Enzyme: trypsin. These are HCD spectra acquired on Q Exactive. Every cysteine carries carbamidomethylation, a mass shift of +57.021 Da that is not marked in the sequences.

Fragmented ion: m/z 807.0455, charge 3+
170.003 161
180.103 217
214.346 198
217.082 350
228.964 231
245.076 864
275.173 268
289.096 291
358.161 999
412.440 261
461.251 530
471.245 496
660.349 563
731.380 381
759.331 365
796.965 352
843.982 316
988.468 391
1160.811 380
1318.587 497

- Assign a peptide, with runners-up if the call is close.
  DELLCQLTQSNEEQAAQWQK [99%]

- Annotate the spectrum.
  217.082	a2
245.076	b2
275.173	y2
289.096	int. CQ
358.161	b3
461.251	y3
471.245	b4
660.349	y5
731.380	y6
759.331	b6
988.468	y8
1318.587	y11

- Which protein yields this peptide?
  Sperm-associated antigen 5 (SPAG5, Q96R06), residues 754 to 773.

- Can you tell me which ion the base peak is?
  mz=358.161; ion=b3; description=the first 3 residues (DEL), charge 1+